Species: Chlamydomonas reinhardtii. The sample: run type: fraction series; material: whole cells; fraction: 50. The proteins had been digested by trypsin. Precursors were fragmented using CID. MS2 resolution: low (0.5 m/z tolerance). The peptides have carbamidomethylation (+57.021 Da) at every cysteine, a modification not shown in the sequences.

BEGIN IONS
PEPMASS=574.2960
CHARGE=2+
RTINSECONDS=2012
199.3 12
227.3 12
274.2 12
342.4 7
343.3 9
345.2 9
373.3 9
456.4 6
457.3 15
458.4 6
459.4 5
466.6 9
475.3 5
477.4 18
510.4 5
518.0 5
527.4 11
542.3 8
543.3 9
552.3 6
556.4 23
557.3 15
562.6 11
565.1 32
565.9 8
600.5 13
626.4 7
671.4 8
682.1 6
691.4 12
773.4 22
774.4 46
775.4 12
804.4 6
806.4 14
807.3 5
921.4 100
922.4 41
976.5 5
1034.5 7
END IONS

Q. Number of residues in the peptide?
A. 11 residues long.

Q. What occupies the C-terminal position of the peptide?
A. Lysine (K).

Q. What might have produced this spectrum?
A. LLDDITGSGEK, 0.99

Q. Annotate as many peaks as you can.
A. {"199.3": "a2", "227.3": "b2", "342.4": "b3", "457.3": "b4", "458.4": "b4 isotope", "477.4": "y5", "518.0": "y10++", "542.3": "a5", "552.3": "b5-H2O", "565.1": "p-H2O++", "671.4": "b6", "691.4": "y7", "806.4": "y8", "807.3": "y8 isotope", "921.4": "y9", "922.4": "y9 isotope", "1034.5": "y10"}

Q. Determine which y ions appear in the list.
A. y5, y7, y8, y9 and y10.

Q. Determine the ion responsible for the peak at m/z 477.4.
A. m/z 477.4 represents y5, namely the last 5 residues (GSGEK), charge 1+.